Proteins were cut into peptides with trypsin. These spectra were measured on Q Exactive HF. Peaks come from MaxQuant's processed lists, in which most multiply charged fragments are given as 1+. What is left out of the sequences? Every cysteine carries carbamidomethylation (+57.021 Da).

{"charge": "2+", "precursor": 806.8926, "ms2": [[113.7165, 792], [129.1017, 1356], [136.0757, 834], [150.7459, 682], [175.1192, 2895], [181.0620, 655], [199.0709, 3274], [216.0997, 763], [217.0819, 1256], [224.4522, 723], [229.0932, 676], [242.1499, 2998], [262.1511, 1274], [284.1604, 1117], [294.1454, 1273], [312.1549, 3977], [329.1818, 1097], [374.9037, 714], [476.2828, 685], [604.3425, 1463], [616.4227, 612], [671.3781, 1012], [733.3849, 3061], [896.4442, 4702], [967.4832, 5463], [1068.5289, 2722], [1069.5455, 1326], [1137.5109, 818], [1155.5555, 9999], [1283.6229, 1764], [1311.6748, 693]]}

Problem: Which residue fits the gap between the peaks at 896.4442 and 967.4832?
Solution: Peak-to-peak difference 71.0390; matches alanine (A), residue mass 71.0371.

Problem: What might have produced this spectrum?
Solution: ESIQSTAYEQTLSR (high, 99%)

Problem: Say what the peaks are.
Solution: Y immonium (136.0757); y1+ (175.1192); b2-H2O+ (199.0709); int(QS) (216.0997); b2+ (217.0819); int(IQ) (242.1499); y2+ (262.1511); b3-H2O+ (312.1549); int(SIQ) (329.1818); y4+ (476.2828); y5+ (604.3425); y6+ (733.3849); y7+ (896.4442); y8+ (967.4832); y9+ (1068.5289); b10+ (1137.5109); y10+ (1155.5555); y11+ (1283.6229)

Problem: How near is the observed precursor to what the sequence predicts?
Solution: Against the calculated m/z of 806.8943, the error is -2.1 ppm.

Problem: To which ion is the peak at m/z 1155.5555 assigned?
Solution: The ion observed at m/z 1155.5555 is y10+. It represents the last 10 residues (STAYEQTLSR), charge 1+.

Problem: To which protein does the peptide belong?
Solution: aspartyl aminopeptidase (BJF96_g8900, A0AA44WB38), residues 350 to 363; the same sequence is also encoded elsewhere (other genes: 1).